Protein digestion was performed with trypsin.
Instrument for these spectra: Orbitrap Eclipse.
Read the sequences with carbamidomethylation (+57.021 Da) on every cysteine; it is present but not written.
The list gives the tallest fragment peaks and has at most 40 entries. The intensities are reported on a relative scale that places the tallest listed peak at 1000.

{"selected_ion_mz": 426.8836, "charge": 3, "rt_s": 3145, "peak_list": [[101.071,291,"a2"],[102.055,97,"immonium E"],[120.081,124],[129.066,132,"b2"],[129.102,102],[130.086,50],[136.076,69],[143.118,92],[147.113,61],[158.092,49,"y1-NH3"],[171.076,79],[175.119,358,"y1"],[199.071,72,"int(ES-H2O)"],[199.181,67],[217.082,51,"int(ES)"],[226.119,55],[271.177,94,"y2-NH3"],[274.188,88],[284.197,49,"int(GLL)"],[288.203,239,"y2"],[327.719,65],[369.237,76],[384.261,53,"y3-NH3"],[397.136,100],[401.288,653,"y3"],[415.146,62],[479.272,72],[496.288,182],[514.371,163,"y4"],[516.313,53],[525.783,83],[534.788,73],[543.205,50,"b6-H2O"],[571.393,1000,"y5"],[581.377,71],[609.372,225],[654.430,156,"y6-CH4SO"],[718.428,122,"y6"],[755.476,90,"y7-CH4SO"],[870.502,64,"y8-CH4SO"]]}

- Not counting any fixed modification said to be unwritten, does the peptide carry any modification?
  Yes. Modification entry: oxidation on M7.

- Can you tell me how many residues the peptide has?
  12 residues in total.

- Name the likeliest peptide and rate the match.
  GAESDTM[Oxidation]GLLLR (firm, 99%)

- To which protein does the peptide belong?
  ATP-dependent Clp protease proteolytic subunit (KIW84_024125, A0A9D4YKP0, Pisum sativum), residues 84 to 95.

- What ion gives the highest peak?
  m/z 571.393 = y5; the last 5 residues (GLLLR), charge 1+.

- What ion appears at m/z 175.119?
  Assignment for m/z 175.119: y1, i.e. the last residue (R), charge 1+.